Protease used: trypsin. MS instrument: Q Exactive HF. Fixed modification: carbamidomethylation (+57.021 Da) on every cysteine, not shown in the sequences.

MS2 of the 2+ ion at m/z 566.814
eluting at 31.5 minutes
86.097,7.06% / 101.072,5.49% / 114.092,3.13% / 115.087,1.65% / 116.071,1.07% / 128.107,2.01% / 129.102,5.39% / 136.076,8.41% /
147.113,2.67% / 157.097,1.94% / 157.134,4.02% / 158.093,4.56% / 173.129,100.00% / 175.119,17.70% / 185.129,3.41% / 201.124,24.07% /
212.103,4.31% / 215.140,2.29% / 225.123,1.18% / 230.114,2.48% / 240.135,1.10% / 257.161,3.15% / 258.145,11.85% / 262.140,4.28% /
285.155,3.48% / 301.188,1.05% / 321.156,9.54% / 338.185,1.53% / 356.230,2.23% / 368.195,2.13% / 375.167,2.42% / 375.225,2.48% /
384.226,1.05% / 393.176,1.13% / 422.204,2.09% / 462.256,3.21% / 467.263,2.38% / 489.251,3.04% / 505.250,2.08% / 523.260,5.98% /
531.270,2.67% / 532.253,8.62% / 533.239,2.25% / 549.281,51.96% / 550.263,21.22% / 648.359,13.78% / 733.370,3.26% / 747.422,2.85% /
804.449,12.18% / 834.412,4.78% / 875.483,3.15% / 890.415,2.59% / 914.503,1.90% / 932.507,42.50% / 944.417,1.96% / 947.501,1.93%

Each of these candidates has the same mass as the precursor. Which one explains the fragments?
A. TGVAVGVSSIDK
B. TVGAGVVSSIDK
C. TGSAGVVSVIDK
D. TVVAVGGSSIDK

Best fit: B
Totals of matched b and y ions: 9 for A, 11 for B, 3 for C and 7 for D.

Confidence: 0.99
Annotated peaks:
mz,ion
147.113,y1
262.140,y2
375.225,y3
462.256,y4
648.359,y6
747.422,y7
804.449,y8
875.483,y9
932.507,y10
201.124,b2
258.145,b3
129.102,y1-H2O
914.503,y10-H2O
240.135,b3-H2O
368.195,b5-H2O
467.263,b6-H2O
173.129,a2
157.097,internal VG
285.155,internal VGAG
86.097,immonium L/I